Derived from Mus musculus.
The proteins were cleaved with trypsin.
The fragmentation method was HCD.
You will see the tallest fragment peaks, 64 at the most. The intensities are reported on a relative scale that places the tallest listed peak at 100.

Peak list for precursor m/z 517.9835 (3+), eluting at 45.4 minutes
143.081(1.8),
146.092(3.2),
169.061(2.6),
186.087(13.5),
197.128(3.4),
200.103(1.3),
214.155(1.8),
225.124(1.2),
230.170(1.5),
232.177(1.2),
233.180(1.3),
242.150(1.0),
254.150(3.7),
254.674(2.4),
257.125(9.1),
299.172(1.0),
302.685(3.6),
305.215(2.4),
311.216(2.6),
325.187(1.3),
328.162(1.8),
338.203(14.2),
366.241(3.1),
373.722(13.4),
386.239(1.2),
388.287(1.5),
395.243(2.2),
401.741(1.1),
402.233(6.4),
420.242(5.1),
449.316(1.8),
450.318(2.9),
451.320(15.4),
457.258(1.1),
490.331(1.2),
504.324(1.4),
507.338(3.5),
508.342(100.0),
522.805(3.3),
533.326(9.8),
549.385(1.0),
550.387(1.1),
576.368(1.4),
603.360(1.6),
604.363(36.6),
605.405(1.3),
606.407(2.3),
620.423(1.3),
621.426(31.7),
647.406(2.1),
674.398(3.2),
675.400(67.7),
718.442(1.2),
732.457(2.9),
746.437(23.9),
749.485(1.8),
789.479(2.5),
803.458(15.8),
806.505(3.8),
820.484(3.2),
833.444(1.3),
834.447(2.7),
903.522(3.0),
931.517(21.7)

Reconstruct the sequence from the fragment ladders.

Precursor (3+) at m/z 517.9835: neutral mass 1550.929 Da.

Starting from water plus a proton (19.018), the y series reads from the C-terminus:
y1 451.320: +432.302 = K(+304.21)
y2 508.342: +57.022 = G
y3 621.426: +113.084 = L/I
y4 749.485: +128.059 = Q
y5 806.505: +57.020 = G
Interval from the last y ion to the full peptide (MH+): 745.43 = an unassigned stretch

b ladder as read from the N-terminus, with a proton (1.007) as the base:
b1 420.242: +419.235 = D with the terminal +304.21
b2 533.326: +113.084 = L/I
b3 604.363: +71.037 = A
b4 675.400: +71.037 = A
b5 746.437: +71.037 = A
b6 803.458: +57.021 = G
b7 931.517: +128.059 = Q
Delta (MH+ - H2O - last b): 602.41 = an unassigned stretch

Assigned peptide [+304.2071]-DLAAAGQLGK[+304.2071], theoretical mass 1550.928 Da. The mass differences alone cannot distinguish L from I.

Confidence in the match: near certain
Peak annotations:
451.32 y1
508.34 y2
254.67 y2++
621.43 y3
311.22 y3++
749.49 y4
806.51 y5
420.24 b1
533.33 b2
604.36 b3
675.40 b4
746.44 b5
803.46 b6
931.52 b7
490.33 y2-H2O
732.46 y4-NH3
789.48 y5-NH3
395.24 y5-NH3++
576.37 a3
647.41 a4
718.44 a5
903.52 a7
143.08 int(AA)
186.09 int(GQ)
200.10 int(AAG)
214.16 int(QL-CO)
242.15 int(QL)
257.13 int(AGQ)
299.17 int(GQL)
328.16 int(AAGQ)
305.22 tag ion